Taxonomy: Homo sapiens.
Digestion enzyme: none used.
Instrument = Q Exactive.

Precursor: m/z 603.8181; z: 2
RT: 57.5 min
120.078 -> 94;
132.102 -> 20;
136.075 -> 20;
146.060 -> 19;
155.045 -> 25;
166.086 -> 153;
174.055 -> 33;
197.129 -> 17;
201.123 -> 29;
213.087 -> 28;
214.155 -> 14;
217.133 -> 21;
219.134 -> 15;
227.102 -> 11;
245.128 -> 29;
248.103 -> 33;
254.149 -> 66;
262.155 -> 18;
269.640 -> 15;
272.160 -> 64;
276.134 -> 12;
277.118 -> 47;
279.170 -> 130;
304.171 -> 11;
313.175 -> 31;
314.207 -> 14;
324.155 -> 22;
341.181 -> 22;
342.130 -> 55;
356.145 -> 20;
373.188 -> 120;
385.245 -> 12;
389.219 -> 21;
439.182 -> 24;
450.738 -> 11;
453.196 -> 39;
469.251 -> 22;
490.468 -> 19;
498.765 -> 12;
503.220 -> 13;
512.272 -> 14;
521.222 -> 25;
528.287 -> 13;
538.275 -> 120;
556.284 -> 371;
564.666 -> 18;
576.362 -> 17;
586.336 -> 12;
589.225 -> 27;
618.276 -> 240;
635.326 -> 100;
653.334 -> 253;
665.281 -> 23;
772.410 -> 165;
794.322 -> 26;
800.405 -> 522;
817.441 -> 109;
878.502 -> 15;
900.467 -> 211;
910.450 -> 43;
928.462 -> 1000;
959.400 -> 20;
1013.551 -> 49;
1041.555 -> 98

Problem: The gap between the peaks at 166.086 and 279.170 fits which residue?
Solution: Measured gap 113.084 versus residue mass 113.084: a match to leucine or isoleucine (L/I).

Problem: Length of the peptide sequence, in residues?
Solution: 11 residues.

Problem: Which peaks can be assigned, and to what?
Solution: 166.086 -> y1; 279.170 -> y2; 469.251 -> b5; 556.284 -> b6; 653.334 -> b7; 800.405 -> b8; 928.462 -> b9; 1041.555 -> b10; 389.219 -> y3-H2O; 538.275 -> b6-H2O; 269.640 -> b6-H2O^2; 635.326 -> b7-H2O; 910.450 -> b9-H2O; 512.272 -> b10-H2O^2; 528.287 -> a6; 772.410 -> a8; 900.467 -> a9; 1013.551 -> a10; 217.133 -> internal-PF-CO; 245.128 -> internal-PF; 276.134 -> internal-FQ; 373.188 -> internal-PFQ; 120.078 -> imm F

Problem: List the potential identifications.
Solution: RPASGSPFQLF (near certain, 99%)

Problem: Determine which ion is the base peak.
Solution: The peak at m/z 928.462 belongs to b9, i.e. the first 9 residues (RPASGSPFQ), charge 1+.

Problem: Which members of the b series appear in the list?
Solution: b5, b6, b7, b8, b9 and b10.

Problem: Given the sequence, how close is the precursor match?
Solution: Taking 603.8169 as the calculated m/z, the error equals +1.9 ppm.

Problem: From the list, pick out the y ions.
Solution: y1 and y2.